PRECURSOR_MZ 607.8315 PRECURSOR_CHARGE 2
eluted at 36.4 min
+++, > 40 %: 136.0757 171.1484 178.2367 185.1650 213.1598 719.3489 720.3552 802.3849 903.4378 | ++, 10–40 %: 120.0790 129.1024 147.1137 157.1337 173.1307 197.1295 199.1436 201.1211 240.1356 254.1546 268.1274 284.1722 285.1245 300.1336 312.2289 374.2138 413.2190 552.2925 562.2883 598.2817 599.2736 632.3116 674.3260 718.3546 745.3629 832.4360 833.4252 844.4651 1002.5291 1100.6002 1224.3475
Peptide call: VLVTGAGGFIGSH - 0.99
Modified residues: none; Formula: C55H87N15O16; Share of listed intensity explained: 36%; Bonds covered: 7 of 12; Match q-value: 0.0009; From protein: Uncharacterized protein (I4F81_004371, A0ACC3BVT1); Protein positions: 8-20; Measured neutral mass: 1213.648 Da; Residues the ladder does not order: V1-L2, G7-F9, G11-H13
Fragment annotation:
120.08	imm(F)
185.17	a2
213.16	b2
300.13	y3
312.23	b3
413.22	y4
674.33	y7
745.36	y8
802.38	y9
903.44	y10

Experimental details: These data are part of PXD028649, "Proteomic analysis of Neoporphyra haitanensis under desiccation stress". Origin (species): Pyropia haitanensis. The sample: material: thalli; treatment: hydrated (control). Digest: trypsin. Tandem mass spectra were obtained on Orbitrap Fusion Lumos by means of HCD fragmentation.